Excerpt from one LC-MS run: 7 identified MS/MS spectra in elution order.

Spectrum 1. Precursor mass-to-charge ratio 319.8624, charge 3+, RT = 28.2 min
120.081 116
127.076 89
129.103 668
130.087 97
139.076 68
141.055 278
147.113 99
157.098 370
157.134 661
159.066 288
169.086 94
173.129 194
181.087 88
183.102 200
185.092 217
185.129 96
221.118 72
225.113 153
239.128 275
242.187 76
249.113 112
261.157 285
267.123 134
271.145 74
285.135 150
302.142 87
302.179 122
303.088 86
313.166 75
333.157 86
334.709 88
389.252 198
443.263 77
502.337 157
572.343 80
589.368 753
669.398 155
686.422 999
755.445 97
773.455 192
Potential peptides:
- ALSPSLKNK (very high)
Neutral mass: 956.565 Da
What each peak is:
- 129.103: y1-H2O
- 130.087: y1-NH3
- 147.113: y1
- 157.098: internal SP-CO
- 157.134: a2
- 185.092: internal SP
- 185.129: b2
- 242.187: internal LK
- 261.157: y2
- 334.709: y6-H2O 2+
- 389.252: y3
- 443.263: internal SLKN
- 502.337: y4
- 572.343: y5-NH3
- 589.368: y5
- 669.398: y6-NH3
- 686.422: y6
- 755.445: y7-H2O
- 773.455: y7

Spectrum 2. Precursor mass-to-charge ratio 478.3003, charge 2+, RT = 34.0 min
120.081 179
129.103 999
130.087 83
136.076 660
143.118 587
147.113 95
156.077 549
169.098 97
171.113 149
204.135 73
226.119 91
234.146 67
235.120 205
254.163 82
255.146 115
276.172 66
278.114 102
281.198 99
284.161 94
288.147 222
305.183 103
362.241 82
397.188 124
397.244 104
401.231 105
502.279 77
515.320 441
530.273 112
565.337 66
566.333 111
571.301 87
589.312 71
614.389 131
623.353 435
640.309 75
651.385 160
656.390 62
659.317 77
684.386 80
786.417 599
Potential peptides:
- VNKVPLTGK (high)
Neutral mass: 954.586 Da
What each peak is:
- 129.103: y1-H2O
- 130.087: y1-NH3
- 147.113: y1
- 204.135: y2
- 305.183: y3
- 515.320: y5
- 614.389: y6

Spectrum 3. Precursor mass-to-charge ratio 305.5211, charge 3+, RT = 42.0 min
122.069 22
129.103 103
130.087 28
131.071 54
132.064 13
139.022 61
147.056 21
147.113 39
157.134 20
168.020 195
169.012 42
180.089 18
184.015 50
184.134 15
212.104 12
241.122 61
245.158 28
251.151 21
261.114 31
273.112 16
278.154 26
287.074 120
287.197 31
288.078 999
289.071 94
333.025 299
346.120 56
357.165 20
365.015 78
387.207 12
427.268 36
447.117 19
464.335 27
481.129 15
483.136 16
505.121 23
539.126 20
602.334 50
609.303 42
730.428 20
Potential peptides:
- ALKGGPLMK (high)
Neutral mass: 913.541 Da
What each peak is:
- 129.103: y1-H2O
- 130.087: y1-NH3
- 147.113: y1
- 157.134: a2
- 278.154: y2
- 427.268: b5
- 602.334: y6
- 730.428: y7

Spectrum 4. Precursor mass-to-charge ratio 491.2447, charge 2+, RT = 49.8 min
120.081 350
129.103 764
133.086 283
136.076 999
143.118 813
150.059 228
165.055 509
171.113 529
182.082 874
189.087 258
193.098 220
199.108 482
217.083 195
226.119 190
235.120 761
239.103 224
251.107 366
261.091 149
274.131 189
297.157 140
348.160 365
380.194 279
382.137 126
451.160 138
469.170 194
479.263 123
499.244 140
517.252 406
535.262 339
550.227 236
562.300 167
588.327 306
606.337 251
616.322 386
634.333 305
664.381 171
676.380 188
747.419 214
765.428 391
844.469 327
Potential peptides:
- HPGAATVPTM (very high)
Neutral mass: 980.475 Da
What each peak is:
- 150.059: y1
- 226.119: internal PGA
- 235.120: b2
- 251.107: y2
- 274.131: b3-H2O
- 297.157: internal PGAA
- 348.160: y3
- 517.252: b6-H2O
- 535.262: b6
- 606.337: a7
- 616.322: b7-H2O
- 634.333: b7

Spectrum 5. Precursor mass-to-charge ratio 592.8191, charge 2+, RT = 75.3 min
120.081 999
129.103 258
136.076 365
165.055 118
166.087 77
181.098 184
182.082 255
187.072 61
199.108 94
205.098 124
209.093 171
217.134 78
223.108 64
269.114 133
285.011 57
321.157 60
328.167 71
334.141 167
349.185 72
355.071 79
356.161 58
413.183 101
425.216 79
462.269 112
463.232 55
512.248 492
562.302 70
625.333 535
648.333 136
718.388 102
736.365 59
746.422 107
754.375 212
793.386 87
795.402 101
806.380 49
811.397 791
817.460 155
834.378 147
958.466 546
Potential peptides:
- VPIHDIAAVSY (high)
Neutral mass: 1183.624 Da
What each peak is:
- 136.076: imm. Y
- 182.082: y1
- 269.114: y2
- 562.302: b5
- 746.422: b7
- 817.460: b8

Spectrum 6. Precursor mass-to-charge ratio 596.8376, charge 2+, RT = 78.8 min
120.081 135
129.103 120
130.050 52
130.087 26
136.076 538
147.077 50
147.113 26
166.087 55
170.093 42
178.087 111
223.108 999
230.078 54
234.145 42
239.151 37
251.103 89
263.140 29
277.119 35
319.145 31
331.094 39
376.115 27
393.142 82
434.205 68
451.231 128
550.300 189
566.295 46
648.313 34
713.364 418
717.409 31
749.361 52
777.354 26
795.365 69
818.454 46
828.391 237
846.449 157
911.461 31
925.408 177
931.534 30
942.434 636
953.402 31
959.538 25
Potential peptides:
- RLNFSVELSK (high)
Neutral mass: 1191.661 Da
What each peak is:
- 120.081: imm. F
- 129.103: y1-H2O
- 130.087: y1-NH3
- 147.113: y1
- 234.145: y2
- 717.409: b6
- 818.454: a7
- 846.449: b7
- 931.534: a8
- 959.538: b8
Further peaks fit a co-eluting peptide: SYNDYVREF [z=2] - y1 166.087, b2 251.103, y3 451.231, y4 550.300, y5 713.364, y6 828.391, y7 942.434

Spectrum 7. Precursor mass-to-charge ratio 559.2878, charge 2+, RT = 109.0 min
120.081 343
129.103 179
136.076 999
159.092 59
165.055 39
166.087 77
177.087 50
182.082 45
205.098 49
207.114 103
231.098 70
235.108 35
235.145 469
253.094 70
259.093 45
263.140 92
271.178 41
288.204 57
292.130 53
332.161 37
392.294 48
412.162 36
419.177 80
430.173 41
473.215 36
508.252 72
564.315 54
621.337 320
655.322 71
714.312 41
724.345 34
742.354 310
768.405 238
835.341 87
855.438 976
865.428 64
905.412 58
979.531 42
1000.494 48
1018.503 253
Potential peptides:
- VYSFGFERL (very high)
Neutral mass: 1116.561 Da
What each peak is:
- 120.081: imm. F
- 136.076: imm. Y
- 205.098: internal FG
- 207.114: internal SF-CO
- 235.108: internal SF
- 235.145: a2
- 263.140: b2
- 271.178: y2-NH3
- 288.204: y2
- 292.130: internal SFG
- 332.161: b3-H2O
- 564.315: y4
- 621.337: y5
- 768.405: y6
- 855.438: y7
- 1000.494: y8-H2O
- 1018.503: y8

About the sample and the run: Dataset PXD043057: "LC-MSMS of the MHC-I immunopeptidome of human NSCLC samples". Organism: Homo sapiens. The sample: material: lung tumor tissue; clinical group: non-small cell lung carcinoma; extract: MHC class I immunoprecipitation (W6/32), eluted peptides. Which protease was used? None; the peptides were measured undigested. Instrument used: orbitrap.